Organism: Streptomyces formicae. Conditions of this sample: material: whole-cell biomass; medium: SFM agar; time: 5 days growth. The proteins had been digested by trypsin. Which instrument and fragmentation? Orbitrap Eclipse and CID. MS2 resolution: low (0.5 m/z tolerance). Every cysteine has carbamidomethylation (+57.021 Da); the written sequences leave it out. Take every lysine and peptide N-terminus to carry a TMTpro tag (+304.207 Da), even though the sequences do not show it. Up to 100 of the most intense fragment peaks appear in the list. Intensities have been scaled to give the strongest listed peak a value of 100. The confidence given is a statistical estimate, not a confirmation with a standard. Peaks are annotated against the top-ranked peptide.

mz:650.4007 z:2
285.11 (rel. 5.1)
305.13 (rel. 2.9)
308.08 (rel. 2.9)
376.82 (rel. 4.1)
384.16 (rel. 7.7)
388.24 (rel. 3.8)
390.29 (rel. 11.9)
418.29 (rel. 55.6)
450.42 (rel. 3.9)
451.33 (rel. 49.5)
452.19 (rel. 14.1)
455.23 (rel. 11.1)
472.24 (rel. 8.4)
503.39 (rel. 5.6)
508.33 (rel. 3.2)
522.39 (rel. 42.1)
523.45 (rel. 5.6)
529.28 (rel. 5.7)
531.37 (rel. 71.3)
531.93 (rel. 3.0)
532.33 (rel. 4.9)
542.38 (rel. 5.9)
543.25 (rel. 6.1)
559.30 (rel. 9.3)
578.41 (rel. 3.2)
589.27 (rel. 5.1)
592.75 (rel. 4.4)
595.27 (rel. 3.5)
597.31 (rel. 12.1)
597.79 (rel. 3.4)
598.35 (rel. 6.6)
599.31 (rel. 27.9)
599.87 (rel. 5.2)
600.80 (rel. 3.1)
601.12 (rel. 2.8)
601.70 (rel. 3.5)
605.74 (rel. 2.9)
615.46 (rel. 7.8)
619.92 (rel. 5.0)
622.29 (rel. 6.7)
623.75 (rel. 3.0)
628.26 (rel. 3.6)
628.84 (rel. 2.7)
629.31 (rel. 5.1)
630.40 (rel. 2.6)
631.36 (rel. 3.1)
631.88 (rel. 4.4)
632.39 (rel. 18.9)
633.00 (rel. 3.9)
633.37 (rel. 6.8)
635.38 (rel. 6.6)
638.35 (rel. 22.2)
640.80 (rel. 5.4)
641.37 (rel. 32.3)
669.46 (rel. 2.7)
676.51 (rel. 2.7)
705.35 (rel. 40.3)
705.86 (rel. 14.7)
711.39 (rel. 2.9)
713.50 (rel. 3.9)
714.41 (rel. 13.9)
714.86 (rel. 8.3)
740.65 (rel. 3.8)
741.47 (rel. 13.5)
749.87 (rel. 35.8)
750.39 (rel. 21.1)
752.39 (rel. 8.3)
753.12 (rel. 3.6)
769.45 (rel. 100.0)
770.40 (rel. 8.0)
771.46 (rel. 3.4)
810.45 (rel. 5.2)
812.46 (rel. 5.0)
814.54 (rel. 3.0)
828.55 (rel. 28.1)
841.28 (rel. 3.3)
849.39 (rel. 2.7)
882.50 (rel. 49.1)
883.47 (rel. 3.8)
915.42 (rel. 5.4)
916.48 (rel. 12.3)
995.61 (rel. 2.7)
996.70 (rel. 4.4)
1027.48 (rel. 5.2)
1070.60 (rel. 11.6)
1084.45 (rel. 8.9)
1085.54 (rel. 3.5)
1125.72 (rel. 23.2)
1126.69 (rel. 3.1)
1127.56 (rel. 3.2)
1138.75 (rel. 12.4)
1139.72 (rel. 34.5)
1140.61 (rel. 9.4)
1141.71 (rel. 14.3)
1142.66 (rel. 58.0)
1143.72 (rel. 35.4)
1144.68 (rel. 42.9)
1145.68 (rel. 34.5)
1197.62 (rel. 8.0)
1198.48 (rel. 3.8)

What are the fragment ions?
769.45 [y7]; 531.37 [b2]; 418.29 [b1]; 882.50 [y8]; 641.37 [precursor-H2O++]; 828.55 [b5]; 1125.72 [b8]; 741.47 [b4]; 390.29 [a1]; 455.23 [y4-NH3]; 559.30 [y5]; 472.24 [y4]; 752.39 [y7-NH3]; 770.40 [y7 13C]; 503.39 [a2]; 810.45 [b5-H2O]; 996.70 [b7]; 713.50 [a4]; 883.47 [y8 13C]; 1126.69 [b8 13C]

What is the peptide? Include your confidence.
LLPISPAER
Match confidence: firm
Next best: none found

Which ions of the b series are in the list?
b1, b2, b4, b5, b7 and b8.

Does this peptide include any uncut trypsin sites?
No, none.